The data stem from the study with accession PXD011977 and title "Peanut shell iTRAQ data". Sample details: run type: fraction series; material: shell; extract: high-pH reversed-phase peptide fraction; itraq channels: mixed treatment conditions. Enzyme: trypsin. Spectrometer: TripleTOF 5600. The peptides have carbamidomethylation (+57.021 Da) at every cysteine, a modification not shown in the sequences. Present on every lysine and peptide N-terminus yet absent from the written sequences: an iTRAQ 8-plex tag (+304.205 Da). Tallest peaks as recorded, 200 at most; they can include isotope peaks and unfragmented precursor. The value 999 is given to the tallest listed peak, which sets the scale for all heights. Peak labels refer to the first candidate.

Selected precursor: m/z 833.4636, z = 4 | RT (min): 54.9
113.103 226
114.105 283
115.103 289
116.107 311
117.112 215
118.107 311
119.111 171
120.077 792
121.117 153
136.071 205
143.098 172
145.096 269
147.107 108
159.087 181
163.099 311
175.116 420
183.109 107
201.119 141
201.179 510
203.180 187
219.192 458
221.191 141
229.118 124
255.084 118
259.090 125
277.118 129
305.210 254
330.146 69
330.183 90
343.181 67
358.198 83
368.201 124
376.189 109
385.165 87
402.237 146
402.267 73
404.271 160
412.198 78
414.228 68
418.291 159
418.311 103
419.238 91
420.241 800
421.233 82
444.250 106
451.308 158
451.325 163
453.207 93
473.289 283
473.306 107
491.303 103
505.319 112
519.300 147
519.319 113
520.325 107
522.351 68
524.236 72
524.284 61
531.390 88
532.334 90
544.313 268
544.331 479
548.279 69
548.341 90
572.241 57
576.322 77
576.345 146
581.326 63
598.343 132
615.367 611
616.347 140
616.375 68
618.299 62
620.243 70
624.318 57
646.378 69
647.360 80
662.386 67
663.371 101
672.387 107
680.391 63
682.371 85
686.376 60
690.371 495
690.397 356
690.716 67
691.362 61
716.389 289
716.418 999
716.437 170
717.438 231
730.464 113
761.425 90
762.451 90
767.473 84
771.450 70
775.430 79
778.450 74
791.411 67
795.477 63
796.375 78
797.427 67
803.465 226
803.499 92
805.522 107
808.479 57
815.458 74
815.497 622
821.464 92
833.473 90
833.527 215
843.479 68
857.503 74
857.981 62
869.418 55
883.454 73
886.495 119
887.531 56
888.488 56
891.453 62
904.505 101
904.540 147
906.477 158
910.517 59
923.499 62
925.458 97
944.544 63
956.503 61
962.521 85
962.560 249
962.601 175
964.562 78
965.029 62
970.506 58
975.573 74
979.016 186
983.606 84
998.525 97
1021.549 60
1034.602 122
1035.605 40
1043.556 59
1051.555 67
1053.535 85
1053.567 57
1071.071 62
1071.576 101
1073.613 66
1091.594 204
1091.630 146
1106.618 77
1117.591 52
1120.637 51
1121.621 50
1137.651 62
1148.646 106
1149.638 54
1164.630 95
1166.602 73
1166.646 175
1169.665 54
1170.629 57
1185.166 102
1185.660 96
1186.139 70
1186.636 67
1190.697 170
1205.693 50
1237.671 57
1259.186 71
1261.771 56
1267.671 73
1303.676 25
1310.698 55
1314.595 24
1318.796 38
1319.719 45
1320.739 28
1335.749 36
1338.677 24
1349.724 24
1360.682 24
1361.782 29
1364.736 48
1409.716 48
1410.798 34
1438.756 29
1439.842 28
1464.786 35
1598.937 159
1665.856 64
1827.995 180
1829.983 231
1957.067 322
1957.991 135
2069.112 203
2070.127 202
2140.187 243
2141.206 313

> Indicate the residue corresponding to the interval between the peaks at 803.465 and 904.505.
Here the gap is 101.040, a match for threonine (T) with its residue mass of 101.048.

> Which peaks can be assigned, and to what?
113.103 reporter ion, 114.105 reporter ion, 115.103 reporter ion, 116.107 reporter ion, 117.112 reporter ion, 118.107 reporter ion, 119.111 reporter ion, 121.117 reporter ion, 175.116 y1, 376.189 internal VEF, 420.241 b1, 473.289 y4, 519.300 b2, 544.313 y5, 548.341 a3, 598.343 y6-NH3, 615.367 y6, 616.375 y6 M+1, 662.386 a4, 663.371 internal DKD, 690.371 b4, 716.418 y7, 803.465 b5, 886.495 b6-H2O, 904.505 b6, 906.477 b11-NH3²⁺, 944.544 y9-H2O, 962.560 y9, 970.506 b12-NH3²⁺, 979.016 b12²⁺, 1071.071 b14²⁺, 1071.576 b14²⁺ M+1, 1091.594 y10, 1166.602 b8, 1349.724 b19-H2O²⁺, 1598.937 b9

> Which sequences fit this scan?
1) DVGNLTFDKDDQLAVEFVTAAANIR - near certain

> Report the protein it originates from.
SUMO-activating enzyme subunit (Ahy_B08g089835, A0A444XYY5), residues 371 to 395; it is shared, with other genes numbering 1.

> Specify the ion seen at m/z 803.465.
The ion b5 gives the peak at m/z 803.465; it corresponds to the first 5 residues (DVGNL), charge 1+.